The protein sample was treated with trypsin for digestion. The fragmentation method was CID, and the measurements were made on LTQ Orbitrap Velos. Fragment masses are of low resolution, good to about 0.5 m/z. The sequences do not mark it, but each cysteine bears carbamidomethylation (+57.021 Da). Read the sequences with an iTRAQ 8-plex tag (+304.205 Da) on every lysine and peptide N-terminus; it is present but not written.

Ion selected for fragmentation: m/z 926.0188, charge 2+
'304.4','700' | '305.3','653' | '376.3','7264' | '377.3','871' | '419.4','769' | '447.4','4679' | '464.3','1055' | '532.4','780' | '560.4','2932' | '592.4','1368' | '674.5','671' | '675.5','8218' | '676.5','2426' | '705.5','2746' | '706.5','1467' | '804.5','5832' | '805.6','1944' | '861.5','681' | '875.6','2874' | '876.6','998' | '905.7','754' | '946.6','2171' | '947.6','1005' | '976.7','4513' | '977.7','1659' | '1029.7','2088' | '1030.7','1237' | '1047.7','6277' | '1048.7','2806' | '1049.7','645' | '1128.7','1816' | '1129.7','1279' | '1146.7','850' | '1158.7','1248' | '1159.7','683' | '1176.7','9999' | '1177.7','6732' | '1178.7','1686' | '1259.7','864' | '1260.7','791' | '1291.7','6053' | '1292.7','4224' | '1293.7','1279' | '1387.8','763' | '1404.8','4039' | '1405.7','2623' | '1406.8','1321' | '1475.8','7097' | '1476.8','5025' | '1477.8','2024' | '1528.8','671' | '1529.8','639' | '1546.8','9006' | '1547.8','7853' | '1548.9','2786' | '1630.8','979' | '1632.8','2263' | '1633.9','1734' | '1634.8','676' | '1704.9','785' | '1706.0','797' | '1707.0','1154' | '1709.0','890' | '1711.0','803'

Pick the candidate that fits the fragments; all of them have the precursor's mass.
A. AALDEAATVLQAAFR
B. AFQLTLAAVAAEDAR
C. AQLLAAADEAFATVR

AALDEAATVLQAAFR (A).

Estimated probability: 0.99
Interpreted peaks: y2-H2O = 304.4; b1 = 376.3; b1 M+1 = 377.3; a2 = 419.4; b2 = 447.4; y4 = 464.3; a3 = 532.4; b3 = 560.4; y5 = 592.4; b4 = 675.5; b4 M+1 = 676.5; y6 = 705.5; y6 M+1 = 706.5; y7 or b5 = 804.5; b6 = 875.6; b6 M+1 = 876.6; y8 = 905.7; b7 = 946.6; b7 M+1 = 947.6; y9 = 976.7; y9 M+1 = 977.7; y10-H2O or b8-H2O = 1029.7; y10 = 1047.7; y10 M+1 = 1048.7; b9-H2O = 1128.7; b9-H2O M+1 = 1129.7; b9 = 1146.7; y11-H2O = 1158.7; y11 = 1176.7; y11 M+1 = 1177.7; b10 = 1259.7; b10 M+1 = 1260.7; y12 = 1291.7; y12 M+1 = 1292.7; y13 = 1404.8; y13 M+1 = 1405.7; y14 = 1475.8; y14 M+1 = 1476.8